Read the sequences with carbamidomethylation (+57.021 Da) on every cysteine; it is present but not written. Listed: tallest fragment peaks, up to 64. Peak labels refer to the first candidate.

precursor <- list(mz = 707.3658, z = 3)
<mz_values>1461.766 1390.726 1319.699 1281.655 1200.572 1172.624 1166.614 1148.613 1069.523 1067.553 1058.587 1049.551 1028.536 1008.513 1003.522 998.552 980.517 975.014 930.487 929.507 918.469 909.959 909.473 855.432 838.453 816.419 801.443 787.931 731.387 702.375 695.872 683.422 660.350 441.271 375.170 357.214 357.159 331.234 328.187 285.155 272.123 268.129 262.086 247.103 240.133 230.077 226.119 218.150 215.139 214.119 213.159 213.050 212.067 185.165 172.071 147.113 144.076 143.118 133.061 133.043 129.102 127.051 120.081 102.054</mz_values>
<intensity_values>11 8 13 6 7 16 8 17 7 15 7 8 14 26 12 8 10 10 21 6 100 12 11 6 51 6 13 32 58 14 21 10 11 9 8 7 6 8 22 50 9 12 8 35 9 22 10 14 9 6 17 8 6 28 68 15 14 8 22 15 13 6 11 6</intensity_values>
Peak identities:
* 918.469 = y(16)++
* 172.071 = b(2)
* 731.387 = y(13)++
* 838.453 = y(15)++
* 285.155 = b(3)
* 787.931 = y(14)++
* 930.487 = y(8)
* 695.872 = y(12)++
* 1172.624 = y(10)
* 133.043 = Imm-C(cam)
* 147.113 = y(1)
* 144.076 = a(2)
* 702.375 = y(6)
* 218.150 = y(2)
* 129.102 = y(1)-H2O
* 801.443 = y(7)
* 1319.699 = y(11)
* 909.959 = y(16)-NH3++
* 268.129 = b(3)-NH3
* 1003.522 = y(18)++
* 660.350 = y(11)++
* 1461.766 = y(13)
* 120.081 = Imm-F
* 975.014 = y(17)++
* 215.139 = TI internal
* 375.170 = LCT internal
* 331.234 = y(3)
* 262.086 = CT internal
* 1390.726 = y(12)
* 1058.587 = y(9)
* 357.214 = KEV internal
* 214.119 = VN internal
* 357.159 = LCT-H2O internal
* 102.054 = Imm-E
Proposed sequence: NGLCTIAAFNKEVNEQLAK 0.99
PTMs: only the fixed ones
Calculated mass: 2119.0732 Da
Share of listed intensity explained: 65%
Source protein: Elongation factor Ts (tsf, A0A415MTS2)
Residues: 157-175
Observed mass: 2119.076 Da

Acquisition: Proteins were cut into peptides with trypsin. Setup: Orbitrap Exploris 480, HCD.